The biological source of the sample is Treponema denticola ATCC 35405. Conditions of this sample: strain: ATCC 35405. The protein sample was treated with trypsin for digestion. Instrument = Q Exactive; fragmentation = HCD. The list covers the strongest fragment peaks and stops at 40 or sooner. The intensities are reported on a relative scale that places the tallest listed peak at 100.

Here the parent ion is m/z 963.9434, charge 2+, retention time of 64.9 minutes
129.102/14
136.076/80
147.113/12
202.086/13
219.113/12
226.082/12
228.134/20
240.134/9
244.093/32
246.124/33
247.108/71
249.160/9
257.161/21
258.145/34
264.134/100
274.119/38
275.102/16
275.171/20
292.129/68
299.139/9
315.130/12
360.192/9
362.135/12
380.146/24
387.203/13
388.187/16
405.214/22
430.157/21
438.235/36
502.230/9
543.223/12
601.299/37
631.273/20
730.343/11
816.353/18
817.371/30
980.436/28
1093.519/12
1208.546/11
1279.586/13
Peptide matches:
  QYINEADIYSEYYQK (prob. 0.99)
Mods: none
Elemental formula: C88H123N19O30
Precursor mass error: +2.0 ppm
Backbone bonds with an ion: 12 of 14
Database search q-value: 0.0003
Taxon: Treponema denticola
Order not fixed by the main ion series: Q1-Y2, N4-E5
Peaks accounted for:
m/z 129.102: y1-H2O+
m/z 136.076: immonium Y
m/z 147.113: y1+
m/z 226.082: internal NE-H2O
m/z 228.134: internal IN
m/z 244.093: internal NE
m/z 257.161: y2-H2O+
m/z 258.145: y2-NH3+
m/z 264.134: a2+
m/z 274.119: b2-H2O+
m/z 275.102: b2-NH3+
m/z 275.171: y2+
m/z 292.129: b2+
m/z 315.130: internal NEA
m/z 362.135: internal YSE-H2O
m/z 380.146: internal YSE
m/z 387.203: b3-H2O+
m/z 388.187: b3-NH3+
m/z 405.214: b3+
m/z 430.157: internal NEAD
m/z 438.235: y3+
m/z 502.230: b4-NH3+
m/z 601.299: y4+
m/z 631.273: b5-NH3+
m/z 730.343: y5+
m/z 816.353: b7-H2O+
m/z 817.371: y6+
m/z 980.436: y7+
m/z 1093.519: y8+
m/z 1208.546: y9+
m/z 1279.586: y10+